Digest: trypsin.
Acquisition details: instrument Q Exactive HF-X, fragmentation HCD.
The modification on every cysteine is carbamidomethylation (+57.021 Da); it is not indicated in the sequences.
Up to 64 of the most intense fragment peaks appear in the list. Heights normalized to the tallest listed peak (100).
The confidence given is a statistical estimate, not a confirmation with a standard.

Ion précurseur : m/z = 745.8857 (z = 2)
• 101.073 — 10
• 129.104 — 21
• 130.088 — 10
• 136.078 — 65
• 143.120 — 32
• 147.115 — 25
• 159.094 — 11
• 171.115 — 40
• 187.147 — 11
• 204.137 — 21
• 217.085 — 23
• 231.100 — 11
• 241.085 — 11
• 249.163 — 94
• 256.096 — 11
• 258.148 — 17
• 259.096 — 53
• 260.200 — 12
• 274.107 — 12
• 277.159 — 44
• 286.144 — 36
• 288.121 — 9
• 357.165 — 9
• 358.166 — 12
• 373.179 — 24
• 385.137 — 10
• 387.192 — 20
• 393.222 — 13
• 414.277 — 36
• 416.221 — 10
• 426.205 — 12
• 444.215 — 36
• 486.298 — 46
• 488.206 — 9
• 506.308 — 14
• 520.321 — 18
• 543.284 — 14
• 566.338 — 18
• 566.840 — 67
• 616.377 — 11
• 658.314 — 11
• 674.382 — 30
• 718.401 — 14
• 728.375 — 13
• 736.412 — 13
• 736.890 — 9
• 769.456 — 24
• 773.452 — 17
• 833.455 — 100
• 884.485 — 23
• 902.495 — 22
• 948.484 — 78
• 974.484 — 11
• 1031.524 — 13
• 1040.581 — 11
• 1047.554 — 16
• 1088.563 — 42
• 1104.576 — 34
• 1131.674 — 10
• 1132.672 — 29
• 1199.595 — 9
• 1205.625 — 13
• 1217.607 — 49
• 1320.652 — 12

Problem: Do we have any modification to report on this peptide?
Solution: Yes, modified as follows: oxidation on M12.

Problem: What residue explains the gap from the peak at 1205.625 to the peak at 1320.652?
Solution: Subtraction gives 115.027, which matches the residue mass of aspartate (D) (115.027).

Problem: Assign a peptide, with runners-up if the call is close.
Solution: VADTGVDPTELM[Oxidation]VK
Probability correct: 99%

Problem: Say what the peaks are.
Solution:
y1	147.12
y3	393.22
y4	506.31
y7	833.46
y8	948.48
y9	1047.55
y10	1104.58
y11	1205.63
y12	1320.65
b2	171.12
b3	286.14
b4	387.19
b5	444.22
b6	543.28
b7	658.31
y1-H2O	129.10
y1-NH3	130.09
y7-CH4SO	769.46
y8-CH4SO	884.49
y10-CH4SO	1040.58
b5-H2O	426.21
a2	143.12
a3	258.15
a5	416.22
internal DTG-H2O	256.10
internal DTG	274.11
internal ADT	288.12
internal DTGV	373.18

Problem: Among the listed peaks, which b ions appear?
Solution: b2, b3, b4, b5, b6 and b7.